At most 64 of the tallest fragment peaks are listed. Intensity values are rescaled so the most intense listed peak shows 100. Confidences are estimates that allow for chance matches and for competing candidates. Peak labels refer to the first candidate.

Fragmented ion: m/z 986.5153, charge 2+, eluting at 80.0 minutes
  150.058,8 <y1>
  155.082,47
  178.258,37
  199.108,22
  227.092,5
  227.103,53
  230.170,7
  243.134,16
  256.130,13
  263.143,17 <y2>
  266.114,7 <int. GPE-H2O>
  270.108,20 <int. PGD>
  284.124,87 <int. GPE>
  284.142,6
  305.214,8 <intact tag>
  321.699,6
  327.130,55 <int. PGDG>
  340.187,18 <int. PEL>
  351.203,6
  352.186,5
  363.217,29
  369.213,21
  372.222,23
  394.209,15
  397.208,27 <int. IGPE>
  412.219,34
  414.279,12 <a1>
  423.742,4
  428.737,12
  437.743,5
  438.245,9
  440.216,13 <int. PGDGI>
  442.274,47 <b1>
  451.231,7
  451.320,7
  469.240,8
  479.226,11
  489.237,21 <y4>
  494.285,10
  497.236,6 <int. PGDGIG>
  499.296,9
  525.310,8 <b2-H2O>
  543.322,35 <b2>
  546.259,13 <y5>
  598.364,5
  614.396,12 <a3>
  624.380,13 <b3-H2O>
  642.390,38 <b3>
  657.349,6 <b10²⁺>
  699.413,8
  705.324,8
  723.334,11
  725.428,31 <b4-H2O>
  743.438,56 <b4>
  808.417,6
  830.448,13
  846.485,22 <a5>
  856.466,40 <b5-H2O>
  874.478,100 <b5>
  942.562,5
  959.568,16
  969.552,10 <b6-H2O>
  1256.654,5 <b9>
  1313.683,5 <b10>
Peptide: [TMTpro]-HTVTMIPGDGIGPELM
Posterior probability: 0.99
Molecular formula: C80[13C]7H143N19[15N]2O26S2; Monoisotopic mass: 1971.0130 Da; Precursor error: +1.5 ppm; Explained intensity: 60%; Cleavages seen: 11 of 15; Protein: Isocitrate dehydrogenase [NAD] subunit gamma 1, mitochondrial (Idh3g, P70404); Organism: Mus musculus; Observed mass: 1971.016 Da; Peptide ends: one end was not made by the enzyme; Order not fixed by the main ion series: I6-D9, P13-E14

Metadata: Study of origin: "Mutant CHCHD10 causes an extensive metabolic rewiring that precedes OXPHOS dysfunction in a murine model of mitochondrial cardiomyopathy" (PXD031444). The sample comes from Mus musculus. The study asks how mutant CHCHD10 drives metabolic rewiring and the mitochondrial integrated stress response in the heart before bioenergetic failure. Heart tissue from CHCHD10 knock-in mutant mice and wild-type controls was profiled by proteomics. Conditions of this sample: material: heart. Proteolysis: trypsin. Spectra from Orbitrap Fusion Lumos, fragmentation method HCD.